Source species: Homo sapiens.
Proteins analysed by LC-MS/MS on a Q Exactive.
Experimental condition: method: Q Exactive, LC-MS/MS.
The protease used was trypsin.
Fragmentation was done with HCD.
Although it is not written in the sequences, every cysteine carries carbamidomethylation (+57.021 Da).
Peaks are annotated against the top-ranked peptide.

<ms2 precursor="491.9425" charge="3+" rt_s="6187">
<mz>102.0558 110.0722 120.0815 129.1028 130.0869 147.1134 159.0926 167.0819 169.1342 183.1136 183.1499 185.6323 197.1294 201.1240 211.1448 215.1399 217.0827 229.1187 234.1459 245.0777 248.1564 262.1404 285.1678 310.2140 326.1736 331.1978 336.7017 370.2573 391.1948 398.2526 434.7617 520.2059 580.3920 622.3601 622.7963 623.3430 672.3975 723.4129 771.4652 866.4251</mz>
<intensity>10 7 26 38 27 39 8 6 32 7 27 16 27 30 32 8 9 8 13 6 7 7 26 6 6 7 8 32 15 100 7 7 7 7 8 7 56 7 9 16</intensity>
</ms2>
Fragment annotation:
102.0558,imm E
120.0815,imm F
129.1028,y1-H2O
130.0869,y1-NH3
147.1134,y1
183.1136,LS-H2O internal
183.1499,IP-CO internal
201.1240,LS internal
211.1448,IP internal
217.0827,N[+0.9840]E-CO internal
229.1187,LN[+0.9840] internal
234.1459,y2
245.0777,N[+0.9840]E internal
248.1564,b4++
285.1678,b2
326.1736,PLN[+0.9840] internal
370.2573,a3
398.2526,b3
520.2059,N[+0.9840]EQF internal
622.3601,y5
723.4129,b6
866.4251,y7
Match: RQIPLN[+0.9840]EQFLSK (90%); RQIPLNEQ[+0.9840]FLSK (5%)
Localization is not certain.
Elemental formula: C66H108N18O20; Share of listed intensity explained: 67%; Backbone bonds with an ion: 8 of 11; Order not shown by the fragments: R1-Q2, Q8-L10